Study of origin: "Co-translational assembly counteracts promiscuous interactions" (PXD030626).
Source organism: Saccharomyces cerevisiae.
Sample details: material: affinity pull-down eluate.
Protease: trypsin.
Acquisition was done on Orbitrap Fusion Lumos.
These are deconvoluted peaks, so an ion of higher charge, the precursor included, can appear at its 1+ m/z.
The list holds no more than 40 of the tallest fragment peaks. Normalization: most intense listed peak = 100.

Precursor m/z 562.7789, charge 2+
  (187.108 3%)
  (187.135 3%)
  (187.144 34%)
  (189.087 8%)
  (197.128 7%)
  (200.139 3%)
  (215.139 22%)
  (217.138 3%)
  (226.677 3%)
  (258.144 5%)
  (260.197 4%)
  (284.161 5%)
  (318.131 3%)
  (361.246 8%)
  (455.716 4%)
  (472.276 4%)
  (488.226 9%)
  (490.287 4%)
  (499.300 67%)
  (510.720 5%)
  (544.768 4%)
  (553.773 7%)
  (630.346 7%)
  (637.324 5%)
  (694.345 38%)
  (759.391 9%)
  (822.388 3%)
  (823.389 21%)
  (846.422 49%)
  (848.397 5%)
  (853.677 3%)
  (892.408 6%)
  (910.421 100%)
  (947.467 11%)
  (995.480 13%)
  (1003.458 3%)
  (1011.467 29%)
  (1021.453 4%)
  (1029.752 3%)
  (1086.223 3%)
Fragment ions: {"260.197": "y2", "361.246": "y3", "490.287": "y4", "637.324": "y5", "694.345": "y6", "823.389": "y7", "910.421": "y8", "455.716": "y8²⁺", "1011.467": "y9", "215.139": "b2", "472.276": "y4-H2O", "630.346": "y6-CH4SO", "759.391": "y7-CH4SO", "846.422": "y8-CH4SO", "892.408": "y8-H2O", "947.467": "y9-CH4SO", "197.128": "b2-H2O", "284.161": "b3-H2O", "187.144": "a2", "553.773": "precursor-H2O²⁺", "189.087": "int(TS)", "318.131": "int(TSE)"}
Proposed peptides:
#1 LTSEGM(ox)ETLK (0.99)
Precursor error: +0.1 ppm
Matched intensity: 73%
Species: Saccharomyces cerevisiae
Precursor neutral mass: 1123.543 Da
Termini: one end was not made by the enzyme
Residues whose order the peaks leave open: L9-K10